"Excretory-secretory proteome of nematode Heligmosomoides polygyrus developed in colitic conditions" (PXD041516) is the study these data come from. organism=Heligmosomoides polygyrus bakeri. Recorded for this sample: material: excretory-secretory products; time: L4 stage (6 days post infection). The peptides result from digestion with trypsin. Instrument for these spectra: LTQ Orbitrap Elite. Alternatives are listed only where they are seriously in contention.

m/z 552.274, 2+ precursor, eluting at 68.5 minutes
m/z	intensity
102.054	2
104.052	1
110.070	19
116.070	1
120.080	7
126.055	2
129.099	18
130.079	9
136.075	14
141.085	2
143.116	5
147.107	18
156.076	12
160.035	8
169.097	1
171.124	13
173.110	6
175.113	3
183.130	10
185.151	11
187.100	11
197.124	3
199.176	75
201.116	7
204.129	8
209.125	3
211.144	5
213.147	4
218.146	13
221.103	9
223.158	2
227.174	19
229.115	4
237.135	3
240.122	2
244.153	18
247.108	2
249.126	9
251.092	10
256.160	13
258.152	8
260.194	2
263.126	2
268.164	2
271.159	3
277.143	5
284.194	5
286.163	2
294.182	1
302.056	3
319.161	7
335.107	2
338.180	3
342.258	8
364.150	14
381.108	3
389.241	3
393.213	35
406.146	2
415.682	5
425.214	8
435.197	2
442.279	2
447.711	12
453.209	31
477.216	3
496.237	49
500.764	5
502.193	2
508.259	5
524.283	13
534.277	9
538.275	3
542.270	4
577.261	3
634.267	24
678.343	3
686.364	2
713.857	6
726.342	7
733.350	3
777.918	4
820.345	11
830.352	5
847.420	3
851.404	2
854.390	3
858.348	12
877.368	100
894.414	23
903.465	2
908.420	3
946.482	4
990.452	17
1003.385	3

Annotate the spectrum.
y3 at 319.161, y6 at 634.267, y7 at 820.345, y8 at 877.368, y9 at 990.452, b2 at 227.174, b3 at 284.194, internal-WGEE at 502.193, immonium E at 102.054

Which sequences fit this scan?
IIGWGEEDGK (highly likely)

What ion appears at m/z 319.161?
m/z: 319.161 | Ion: y3 | Description: the last 3 residues (DGK), charge 1+

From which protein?
Pept_C1 domain-containing protein (HPBE_LOCUS12102, A0A183FV18), residues 109 to 118.